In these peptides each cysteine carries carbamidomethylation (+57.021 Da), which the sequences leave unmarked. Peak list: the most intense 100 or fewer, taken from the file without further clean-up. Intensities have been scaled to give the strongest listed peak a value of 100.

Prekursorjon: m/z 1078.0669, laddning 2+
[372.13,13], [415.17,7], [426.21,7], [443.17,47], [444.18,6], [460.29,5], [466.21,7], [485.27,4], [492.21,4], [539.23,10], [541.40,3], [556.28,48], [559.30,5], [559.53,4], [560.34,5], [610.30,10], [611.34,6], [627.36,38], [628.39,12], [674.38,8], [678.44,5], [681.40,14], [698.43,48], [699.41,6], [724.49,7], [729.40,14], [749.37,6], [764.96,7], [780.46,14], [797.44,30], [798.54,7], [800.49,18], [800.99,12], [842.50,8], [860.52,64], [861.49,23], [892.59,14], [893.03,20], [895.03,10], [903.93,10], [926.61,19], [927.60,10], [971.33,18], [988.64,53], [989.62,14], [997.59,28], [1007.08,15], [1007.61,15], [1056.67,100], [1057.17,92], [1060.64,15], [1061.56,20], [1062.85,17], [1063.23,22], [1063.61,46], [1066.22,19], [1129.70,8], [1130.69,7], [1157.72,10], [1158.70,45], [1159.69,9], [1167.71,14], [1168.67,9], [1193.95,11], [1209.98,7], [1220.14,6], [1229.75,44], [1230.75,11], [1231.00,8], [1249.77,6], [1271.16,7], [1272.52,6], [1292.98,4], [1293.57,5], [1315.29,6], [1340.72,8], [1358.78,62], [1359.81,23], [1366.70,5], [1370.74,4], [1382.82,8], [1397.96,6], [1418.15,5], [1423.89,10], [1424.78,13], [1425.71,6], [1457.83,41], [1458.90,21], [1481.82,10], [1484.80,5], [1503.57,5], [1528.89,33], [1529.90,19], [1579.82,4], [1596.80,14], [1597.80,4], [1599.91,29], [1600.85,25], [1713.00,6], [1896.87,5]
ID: [Carbamyl]-VNDAIAAVEAAVKGEDVEAIK (confidence 0.90)
Mass error: +1.1 ppm | Explained intensity: 63% | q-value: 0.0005 | Protein match: Chaperone protein DnaK (dnaK, A0A1E7YMD0) | Position in protein: 564-584 | Protein's organism: Acidithiobacillus caldus | Measured neutral mass: 2154.119 Da
Peak identities: 460.29 is y4 | 559.30 is y5 | 674.38 is y6 | 860.52 is y8 | 988.64 is y9 | 1158.70 is y11 | 1229.75 is y12 | 1358.78 is y13 | 1457.83 is y14 | 729.40 is y14^2+ | 1528.89 is y15 | 764.96 is y15^2+ | 1599.91 is y16 | 800.49 is y16^2+ | 1713.00 is y17 | 892.59 is y18^2+ | 1007.08 is y20^2+ | 372.13 is b3 | 443.17 is b4 | 556.28 is b5 | 627.36 is b6 | 698.43 is b7 | 797.44 is b8 | 926.61 is b9 | 997.59 is b10 | 1167.71 is b12 | 1481.82 is b15 | 1596.80 is b16 | 541.40 is y5-H2O | 842.50 is y8-H2O | 1340.72 is y13-H2O | 426.21 is b4-NH3 | 539.23 is b5-NH3 | 610.30 is b6-NH3 | 681.40 is b7-NH3 | 780.46 is b8-NH3 | 1579.82 is b16-NH3 | 415.17 is a4 | 444.18 is b4 isotope | 628.39 is b6 isotope | 699.41 is b7 isotope | 798.54 is b8 isotope | 861.49 is y8 isotope | 927.60 is b9 isotope | 989.62 is y9 isotope | 1159.69 is y11 isotope | 1168.67 is b12 isotope | 1230.75 is y12 isotope | 1359.81 is y13 isotope | 1458.90 is y14 isotope | 1529.90 is y15 isotope | 1597.80 is b16 isotope | 1600.85 is y16 isotope

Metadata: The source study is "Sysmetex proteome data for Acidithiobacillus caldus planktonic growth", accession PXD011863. Sample source (organism): Acidithiobacillus caldus. Part of a biomining project studying planktonic and mineral-attached (biofilm) cells of acidophilic bacteria during chalcopyrite bioleaching, alone or in combinations and inoculation orders. This dataset holds proteomes of planktonic Acidithiobacillus caldus cells. Conditions of this sample: material: planktonic cells. enzyme=trypsin. Measured on LTQ Orbitrap Elite. Fragment masses are of low resolution, good to about 0.5 m/z.